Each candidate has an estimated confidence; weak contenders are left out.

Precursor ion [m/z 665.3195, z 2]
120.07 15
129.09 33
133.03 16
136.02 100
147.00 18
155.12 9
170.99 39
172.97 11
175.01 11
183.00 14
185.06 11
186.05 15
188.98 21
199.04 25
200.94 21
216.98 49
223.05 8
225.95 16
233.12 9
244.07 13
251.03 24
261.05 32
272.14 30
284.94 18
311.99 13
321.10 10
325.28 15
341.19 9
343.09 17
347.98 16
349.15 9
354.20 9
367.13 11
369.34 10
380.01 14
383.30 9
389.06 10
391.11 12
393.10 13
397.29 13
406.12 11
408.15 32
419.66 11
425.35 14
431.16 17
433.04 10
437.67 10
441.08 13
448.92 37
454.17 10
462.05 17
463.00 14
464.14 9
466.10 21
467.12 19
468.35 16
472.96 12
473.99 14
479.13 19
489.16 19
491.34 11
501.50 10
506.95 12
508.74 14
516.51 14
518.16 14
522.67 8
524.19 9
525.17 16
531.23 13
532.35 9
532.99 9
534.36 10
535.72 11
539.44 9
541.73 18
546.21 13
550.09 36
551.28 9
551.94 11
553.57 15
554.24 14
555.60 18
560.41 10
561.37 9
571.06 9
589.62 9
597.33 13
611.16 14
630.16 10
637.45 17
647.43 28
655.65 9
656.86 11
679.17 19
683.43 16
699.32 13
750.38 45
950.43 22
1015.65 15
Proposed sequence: TDYSIAEAAFNK
P(correct): 99%
Modifications: none
Calculated monoisotopic mass: 1328.6248 Da
Error: -0.3 ppm
Intensity explained: 32%
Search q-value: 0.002
Taxon: Escherichia coli
Labelled peaks: 120.07 = imm F, 129.09 = y1-H2O, 136.02 = imm Y, 147.00 = y1, 188.98 = a2, 199.04 = b2-H2O, 216.98 = b2, 244.07 = y2-NH3, 261.05 = y2, 380.01 = b3, 391.11 = y3-NH3, 408.15 = y3, 467.12 = b4, 479.13 = y4, 550.09 = y5, 551.28 = y5 isotope, 679.17 = y6, 750.38 = y7, 950.43 = y9

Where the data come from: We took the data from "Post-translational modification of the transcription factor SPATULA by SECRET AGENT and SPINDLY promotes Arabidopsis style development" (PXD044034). The specimen is from Arabidopsis thaliana. Experimental condition: material: inflorescence. The digestion used trypsin. MS/MS on Orbitrap Fusion, fragmentation by HCD. MS2 resolution: low (0.5 m/z tolerance).